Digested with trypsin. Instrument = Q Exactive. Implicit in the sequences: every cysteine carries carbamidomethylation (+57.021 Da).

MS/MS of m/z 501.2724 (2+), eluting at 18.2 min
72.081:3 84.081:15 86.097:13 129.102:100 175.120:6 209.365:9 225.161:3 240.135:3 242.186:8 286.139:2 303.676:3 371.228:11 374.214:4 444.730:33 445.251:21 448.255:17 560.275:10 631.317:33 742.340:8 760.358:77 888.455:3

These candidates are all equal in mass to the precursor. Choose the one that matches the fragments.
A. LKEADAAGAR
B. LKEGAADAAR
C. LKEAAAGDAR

LKEADAAGAR, choice A. Matched fragment ions of the b and y series: 10 for A, 7 for B and 8 for C.

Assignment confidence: 99%
Peaks accounted for:
ion	m/z
y8	760.358
y7	631.317
y9^2+	444.730
y5	445.251
imm K-17	84.081
imm L/I	86.097
b3	371.228
y6	560.275
y8-18	742.340
b2	242.186
y1	175.120
y4	374.214
y9	888.455
b2-17	225.161